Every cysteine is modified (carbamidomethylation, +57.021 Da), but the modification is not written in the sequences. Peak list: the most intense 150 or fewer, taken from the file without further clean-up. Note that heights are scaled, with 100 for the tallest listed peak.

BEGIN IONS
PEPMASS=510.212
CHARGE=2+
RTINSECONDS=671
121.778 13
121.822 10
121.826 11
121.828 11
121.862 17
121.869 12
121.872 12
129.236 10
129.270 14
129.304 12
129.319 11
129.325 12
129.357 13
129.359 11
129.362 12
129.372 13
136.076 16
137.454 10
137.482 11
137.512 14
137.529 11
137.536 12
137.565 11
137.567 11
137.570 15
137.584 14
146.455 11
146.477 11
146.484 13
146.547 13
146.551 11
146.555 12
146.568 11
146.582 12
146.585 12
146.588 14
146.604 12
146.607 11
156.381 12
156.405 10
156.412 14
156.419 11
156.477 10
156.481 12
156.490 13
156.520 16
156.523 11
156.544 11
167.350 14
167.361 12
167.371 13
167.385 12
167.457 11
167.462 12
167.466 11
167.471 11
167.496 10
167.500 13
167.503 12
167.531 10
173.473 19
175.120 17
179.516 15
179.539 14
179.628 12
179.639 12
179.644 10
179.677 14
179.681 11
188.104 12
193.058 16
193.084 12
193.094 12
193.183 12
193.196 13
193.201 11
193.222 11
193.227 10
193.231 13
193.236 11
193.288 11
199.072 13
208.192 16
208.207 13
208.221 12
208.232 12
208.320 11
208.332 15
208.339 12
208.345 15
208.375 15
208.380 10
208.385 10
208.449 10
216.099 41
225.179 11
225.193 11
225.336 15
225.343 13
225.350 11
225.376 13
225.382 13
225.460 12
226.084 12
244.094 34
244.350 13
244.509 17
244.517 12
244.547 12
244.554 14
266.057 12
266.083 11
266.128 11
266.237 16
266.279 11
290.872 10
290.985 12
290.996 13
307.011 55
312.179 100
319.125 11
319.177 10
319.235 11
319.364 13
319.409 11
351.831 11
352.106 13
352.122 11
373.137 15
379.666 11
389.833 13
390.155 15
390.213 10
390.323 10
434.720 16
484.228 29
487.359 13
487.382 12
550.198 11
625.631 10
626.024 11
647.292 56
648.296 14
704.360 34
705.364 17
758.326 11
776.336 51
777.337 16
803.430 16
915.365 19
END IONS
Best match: NEEYGDHR
Confidence in the match: high
Modified residues: none
Backbone bonds with an ion: 5 of 7
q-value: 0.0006
Matched peaks:
136.076,imm. Y
175.120,y1
216.099,a2
226.084,b2-H2O
244.094,b2
312.179,y2
373.137,b3
379.666,y6-H2O++
484.228,y4
647.292,y5
648.296,y5 iso1
758.326,y6-H2O
776.336,y6
777.337,y6 iso1

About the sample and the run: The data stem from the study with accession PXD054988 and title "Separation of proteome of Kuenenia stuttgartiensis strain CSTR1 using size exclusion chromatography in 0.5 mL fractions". Derived from Candidatus Kuenenia stuttgartensis. Sample details: run type: fraction series; strain: CSTR1; material: cell extract; extract: size exclusion fraction F3 (0.5 mL); fraction: F3. The proteins had been digested by trypsin. Recorded with HCD fragmentation (instrument: Orbitrap Fusion).